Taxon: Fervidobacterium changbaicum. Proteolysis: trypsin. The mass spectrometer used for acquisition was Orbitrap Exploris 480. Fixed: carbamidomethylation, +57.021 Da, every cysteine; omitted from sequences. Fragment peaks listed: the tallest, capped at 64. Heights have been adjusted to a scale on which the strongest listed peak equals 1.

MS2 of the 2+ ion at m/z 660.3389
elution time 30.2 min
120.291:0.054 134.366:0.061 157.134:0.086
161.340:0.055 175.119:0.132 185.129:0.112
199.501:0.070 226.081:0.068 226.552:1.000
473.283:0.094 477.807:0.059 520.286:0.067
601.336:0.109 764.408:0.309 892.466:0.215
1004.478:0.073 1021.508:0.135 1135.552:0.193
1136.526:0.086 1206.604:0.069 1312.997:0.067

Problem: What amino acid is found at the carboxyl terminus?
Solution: Arginine, symbol R.

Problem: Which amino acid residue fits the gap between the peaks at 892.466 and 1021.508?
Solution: Difference 129.042, in line with glutamate (E) (residue mass 129.043).

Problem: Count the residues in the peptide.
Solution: Residue count: 11.

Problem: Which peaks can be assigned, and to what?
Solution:
m/z 175.119: y1
m/z 473.283: y4
m/z 764.408: y6
m/z 892.466: y7
m/z 1021.508: y8
m/z 1135.552: y9
m/z 185.129: b2
m/z 1004.478: y8-NH3
m/z 157.134: a2

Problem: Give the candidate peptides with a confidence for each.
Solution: {"IANEQYQNAIR": "high, 99%"}